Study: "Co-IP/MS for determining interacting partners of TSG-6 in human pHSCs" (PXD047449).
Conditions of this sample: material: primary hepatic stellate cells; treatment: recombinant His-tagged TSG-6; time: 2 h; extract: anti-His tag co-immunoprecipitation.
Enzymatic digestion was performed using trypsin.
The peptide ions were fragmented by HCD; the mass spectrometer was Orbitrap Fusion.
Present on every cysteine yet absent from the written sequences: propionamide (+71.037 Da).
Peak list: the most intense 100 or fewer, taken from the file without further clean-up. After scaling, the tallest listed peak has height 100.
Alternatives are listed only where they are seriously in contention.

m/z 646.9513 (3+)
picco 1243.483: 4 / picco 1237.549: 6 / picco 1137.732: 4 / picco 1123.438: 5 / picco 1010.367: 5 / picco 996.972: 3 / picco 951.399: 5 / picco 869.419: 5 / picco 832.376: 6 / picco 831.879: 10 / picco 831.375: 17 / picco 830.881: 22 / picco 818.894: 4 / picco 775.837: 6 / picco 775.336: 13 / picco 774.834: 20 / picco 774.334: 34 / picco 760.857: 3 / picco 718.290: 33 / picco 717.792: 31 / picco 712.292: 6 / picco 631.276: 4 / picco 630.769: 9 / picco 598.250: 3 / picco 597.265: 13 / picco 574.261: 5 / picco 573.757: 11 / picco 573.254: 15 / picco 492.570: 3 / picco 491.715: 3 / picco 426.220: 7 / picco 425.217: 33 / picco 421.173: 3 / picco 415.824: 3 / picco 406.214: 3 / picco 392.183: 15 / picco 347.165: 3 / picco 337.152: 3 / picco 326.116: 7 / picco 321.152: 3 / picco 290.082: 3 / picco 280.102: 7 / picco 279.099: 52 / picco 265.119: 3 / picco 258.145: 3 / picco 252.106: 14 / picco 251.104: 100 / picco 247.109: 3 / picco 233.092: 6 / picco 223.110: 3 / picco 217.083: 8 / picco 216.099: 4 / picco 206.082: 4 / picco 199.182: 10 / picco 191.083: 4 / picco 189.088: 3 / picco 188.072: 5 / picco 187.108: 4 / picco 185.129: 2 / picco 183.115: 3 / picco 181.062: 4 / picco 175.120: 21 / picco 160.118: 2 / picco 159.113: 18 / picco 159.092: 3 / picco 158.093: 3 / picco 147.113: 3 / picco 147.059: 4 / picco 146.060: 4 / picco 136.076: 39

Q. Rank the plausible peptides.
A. DYLLCDYNRDGDSYR
Assignment confidence: high

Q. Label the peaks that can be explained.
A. a(2) = 251.10 | b(2) = 279.10 | Imm-Y = 136.08 | y(12)^2+ = 774.33 | y(11)^2+ iso1 = 718.29 | y(3) = 425.22 | y(11)^2+ = 717.79 | y(13)^2+ = 830.88 | y(1) = 175.12 | y(12)^2+ iso1 = 774.83 | y(9)^2+ = 573.25 | b(3) = 392.18 | a(2) iso1 = 252.11 | y(5) = 597.27 | y(12)^2+ iso2 = 775.34 | y(9)^2+ iso1 = 573.76 | y(10)^2+ = 630.77 | b(2) iso1 = 280.10 | y(3) iso1 = 426.22 | y(6) = 712.29 | y(12)^2+ iso3 = 775.84 | y(9)^2+ iso2 = 574.26 | y(10)^2+ iso1 = 631.28 | int. CD = 290.08 | y(1)-NH3 = 158.09

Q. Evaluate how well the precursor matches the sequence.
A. Error +5.5 ppm vs. calculated m/z 646.9477.

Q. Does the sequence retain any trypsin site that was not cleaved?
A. The chain stayed uncut after R9, which makes 1.

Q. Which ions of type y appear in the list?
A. y1, y3, y5, y6, y9, y10, y11, y12 and y13.